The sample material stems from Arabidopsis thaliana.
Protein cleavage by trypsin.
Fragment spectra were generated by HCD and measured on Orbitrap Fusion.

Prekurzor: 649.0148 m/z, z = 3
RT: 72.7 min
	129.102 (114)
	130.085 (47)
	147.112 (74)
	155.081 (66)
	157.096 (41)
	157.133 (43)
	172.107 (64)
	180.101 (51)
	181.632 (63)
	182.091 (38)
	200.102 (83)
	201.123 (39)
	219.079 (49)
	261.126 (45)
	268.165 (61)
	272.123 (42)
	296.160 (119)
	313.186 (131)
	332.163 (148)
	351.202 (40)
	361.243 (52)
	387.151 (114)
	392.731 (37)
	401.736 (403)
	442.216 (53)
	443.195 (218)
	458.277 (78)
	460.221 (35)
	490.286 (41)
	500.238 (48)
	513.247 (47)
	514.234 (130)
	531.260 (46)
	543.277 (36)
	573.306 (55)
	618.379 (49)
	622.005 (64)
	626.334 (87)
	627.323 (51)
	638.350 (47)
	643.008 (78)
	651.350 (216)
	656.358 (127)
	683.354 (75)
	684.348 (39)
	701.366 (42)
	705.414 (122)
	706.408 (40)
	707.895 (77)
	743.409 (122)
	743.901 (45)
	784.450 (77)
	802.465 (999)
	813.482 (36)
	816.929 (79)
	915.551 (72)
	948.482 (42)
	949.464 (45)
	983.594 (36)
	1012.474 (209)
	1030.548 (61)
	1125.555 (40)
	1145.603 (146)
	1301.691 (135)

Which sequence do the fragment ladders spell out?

The 3+ precursor ion, m/z 649.0148, has neutral mass 1944.023 Da.

Series: y; read from: C-terminus; start: water plus a proton (19.018):
y1 147.112: +128.094 = K
y3 361.243: +214.131 = a gap that could be L/I + T
y4 490.286: +129.043 = E
y5 618.379: +128.093 = K
y6 705.414: +87.035 = S
y7 802.465: +97.051 = P
y8 915.551: +113.086 = L/I
y10 1145.603: +230.052 = a mass that would fit D + D
y 1301.691: +156.088 = a gap that could be R, or G + V
What is left from the last y ion to MH+: 643.34 = a gap, left open

Series: b; read from: N-terminus; start: a proton (1.007):
b2 200.102: +199.095 = a gap that could be A + Q
b3 313.186: +113.084 = L/I
b4 460.221: +147.035 = M(+15.99)
b5 531.260: +71.039 = A
b7 701.366: +170.106 = a gap that could be A + V, or G + L/I

Between the cleavages of b 531.260 and y 1301.691, by the precursor mass: 113.09 = L/I
Between the cleavages of b 701.366 and y 1301.691, by the precursor mass: 57.02 = G
Between the cleavages of b 701.366 and y 1145.603, by the precursor mass: 99.07 = V

Putting the steps together: [199.095]LM(ox)ALGV[230.052]LPSKE[214.131]K. This is not a full sequence. Each L may be isoleucine.

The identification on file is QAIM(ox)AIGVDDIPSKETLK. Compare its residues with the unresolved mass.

199.095 = QA (calculated 199.096)
230.052 = DD (calculated 230.054)
214.131 = TL (calculated 214.132)
The whole peptide comes to 1944.024 Da, against 1944.023 measured.

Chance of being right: 99%
Marked peaks: y1-H2O+ = 129.102; y1-NH3+ = 130.085; y1+ = 147.112; int(GV) = 157.096; a2+ = 172.107; b2-H2O+ = 182.091; b2+ = 200.102; int(M(ox)A) = 219.079; int(IM(ox)) = 261.126; int(GVD) = 272.123; b3-NH3+ = 296.160; b3+ = 313.186; int(AIM(ox)) = 332.163; y3+ = 361.243; int(GVDD) = 387.151; y7-H2O++ = 392.731; y7++ = 401.736; b4-H2O+ = 442.216; b4-NH3+ = 443.195; y8++ = 458.277; b4+ = 460.221; y4+ = 490.286; b5-H2O+ = 513.247; b5-NH3+ = 514.234; b5+ = 531.260; int(PSKET) = 543.277; y10++ = 573.306; y5+ = 618.379; b6-H2O+ = 626.334; b6-NH3+ = 627.323; precursor-H2O+++ = 643.008; y12++ = 651.350; int(PSKETL) = 656.358; b7-H2O+ = 683.354; b7+ = 701.366; y6+ = 705.414; y13++ = 707.895; y14++ = 743.409; y7-H2O+ = 784.450; y7+ = 802.465; y15++ = 816.929; y8+ = 915.551; b10-H2O+ = 1012.474; b11-H2O+ = 1125.555; y10+ = 1145.603; y12+ = 1301.691